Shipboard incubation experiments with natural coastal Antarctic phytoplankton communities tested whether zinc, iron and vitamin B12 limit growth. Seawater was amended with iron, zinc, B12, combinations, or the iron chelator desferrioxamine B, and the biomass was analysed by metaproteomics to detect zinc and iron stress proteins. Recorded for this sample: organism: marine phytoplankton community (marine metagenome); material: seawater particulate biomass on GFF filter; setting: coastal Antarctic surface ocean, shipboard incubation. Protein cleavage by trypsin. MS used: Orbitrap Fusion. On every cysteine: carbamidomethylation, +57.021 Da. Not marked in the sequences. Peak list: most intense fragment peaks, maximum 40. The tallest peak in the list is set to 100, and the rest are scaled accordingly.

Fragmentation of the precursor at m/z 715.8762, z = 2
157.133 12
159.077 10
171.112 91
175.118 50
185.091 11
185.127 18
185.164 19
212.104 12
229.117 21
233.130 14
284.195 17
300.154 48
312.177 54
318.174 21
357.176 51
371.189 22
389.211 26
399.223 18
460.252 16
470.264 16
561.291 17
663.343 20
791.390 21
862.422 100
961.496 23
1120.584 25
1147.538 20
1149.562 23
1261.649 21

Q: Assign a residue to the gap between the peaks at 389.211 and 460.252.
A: The residue matching the gap of 71.041 is alanine (A), residue mass 71.037.

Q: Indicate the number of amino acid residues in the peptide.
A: It contains 15 residues.

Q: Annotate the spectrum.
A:
ion	m/z
y3+ +GNK	318.174
y4+ +A	389.211
y5+ +A	460.252
y6+ +T	561.291
y8+ +ET	791.390
y9+ +A	862.422
y10+ +V	961.496
y12+ +DA	1147.538
b2+ +AV	171.112
b3+ +L	284.195
b4+ +D	399.223
b5+ +A	470.264
int LD	229.117
int LDA	300.154
int DAVA	357.176
int AVAE	371.189

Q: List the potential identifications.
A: AVLDAVAETTAAGNK
P(correct): 0.99

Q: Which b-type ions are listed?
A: b2, b3, b4 and b5.

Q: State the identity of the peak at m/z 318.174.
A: m/z 318.174 is due to y3+, that is, the last 3 residues (GNK), charge 1+.